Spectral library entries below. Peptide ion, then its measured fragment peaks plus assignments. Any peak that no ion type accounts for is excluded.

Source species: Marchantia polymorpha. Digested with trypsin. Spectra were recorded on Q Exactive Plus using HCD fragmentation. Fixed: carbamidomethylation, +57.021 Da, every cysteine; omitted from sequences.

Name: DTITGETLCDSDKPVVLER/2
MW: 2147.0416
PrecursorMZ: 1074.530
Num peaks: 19
175.119 33 y1+
304.161 20 y2+
312.157 31 b3-H2O+
417.246 51 y3+
617.272 24 b6+
712.432 100 y6+
766.385 39 y13++
840.515 39 y7+
859.426 43 y15++
900.922 25 y16-H2O++
909.947 83 y16++
966.478 24 y17++
1017.005 37 y18++
1042.589 26 y9+
1065.524 63 p-H2O++
1157.592 25 y10+
1317.640 63 y11+
1430.714 56 y12+
1531.758 40 y13+
How sure: 0.99

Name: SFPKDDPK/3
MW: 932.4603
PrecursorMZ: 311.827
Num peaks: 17
101.108 4 K immonium
120.081 44 F immonium
129.102 41 y1-H2O+
130.086 6 y1-NH3+
147.113 21 y1+
207.113 100 a2+
226.154 22 y2-H2O+
227.139 1 y2-NH3+
235.107 4 b2+
244.165 71 y2+
341.181 6 y3-H2O+
350.189 1 y6++
359.155 11 int(KDD)
359.195 1 y3+
456.208 37 y4-H2O+
474.219 2 y4+
602.314 3 y5+
How sure: 0.99

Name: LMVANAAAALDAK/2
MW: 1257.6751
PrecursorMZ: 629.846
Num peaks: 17
129.102 53 y1-H2O+
147.113 22 y1+
200.139 22 y2-H2O+
201.124 37 y2-NH3+
217.136 93 a2+
218.149 11 y2+
245.131 100 b2+
344.199 23 b3+
446.261 11 y4+
499.274 12 y11-NH3++
517.293 11 y5+
588.333 31 y6+
659.372 40 y7+
730.406 23 y8+
844.447 43 y9+
915.487 71 y10+
1014.558 44 y11+
How sure: 0.99